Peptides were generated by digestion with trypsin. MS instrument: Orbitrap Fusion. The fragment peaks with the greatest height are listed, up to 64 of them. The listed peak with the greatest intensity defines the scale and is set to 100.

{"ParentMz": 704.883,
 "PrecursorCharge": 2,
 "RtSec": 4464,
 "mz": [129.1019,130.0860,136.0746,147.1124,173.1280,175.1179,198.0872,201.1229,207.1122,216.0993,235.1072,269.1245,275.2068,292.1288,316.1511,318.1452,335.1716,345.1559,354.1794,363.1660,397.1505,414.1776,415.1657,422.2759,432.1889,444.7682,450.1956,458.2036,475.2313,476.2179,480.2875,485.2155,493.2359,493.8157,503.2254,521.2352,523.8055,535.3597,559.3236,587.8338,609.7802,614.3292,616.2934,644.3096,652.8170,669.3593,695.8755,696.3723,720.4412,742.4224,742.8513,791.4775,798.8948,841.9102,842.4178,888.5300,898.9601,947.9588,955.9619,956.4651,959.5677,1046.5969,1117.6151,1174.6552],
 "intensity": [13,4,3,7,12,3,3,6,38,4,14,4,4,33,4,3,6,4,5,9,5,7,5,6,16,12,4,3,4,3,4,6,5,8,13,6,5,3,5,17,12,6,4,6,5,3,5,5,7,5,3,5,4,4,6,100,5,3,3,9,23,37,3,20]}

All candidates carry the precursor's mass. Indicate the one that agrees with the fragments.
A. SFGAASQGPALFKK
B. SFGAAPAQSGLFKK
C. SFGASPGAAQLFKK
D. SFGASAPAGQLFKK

Result: D, SFGASAPAGQLFKK. Totals of matched b and y ions: 16 for A, 13 for B, 16 for C and 20 for D.

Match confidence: 99%
Ions assigned:
129.1019  y1-H2O
130.0860  y1-NH3
147.1124  y1
198.0872  int GAS-H2O
207.1122  a2
216.0993  int GAS
235.1072  b2
275.2068  y2
292.1288  b3
335.1716  a4
345.1559  b4-H2O
354.1794  int PAGQ
363.1660  b4
422.2759  y3
432.1889  b5-H2O
444.7682  y8(2+)
450.1956  b5
480.2875  y9(2+)
503.2254  b6-H2O
521.2352  b6
523.8055  y10(2+)
535.3597  y4
559.3236  y11(2+)
587.8338  y12(2+)
614.3292  int PAGQLF
695.8755  precursor-H2O(2+)
696.3723  precursor-NH3(2+)
720.4412  y6
791.4775  y7
888.5300  y8
959.5677  y9
1046.5969  y10
1174.6552  y12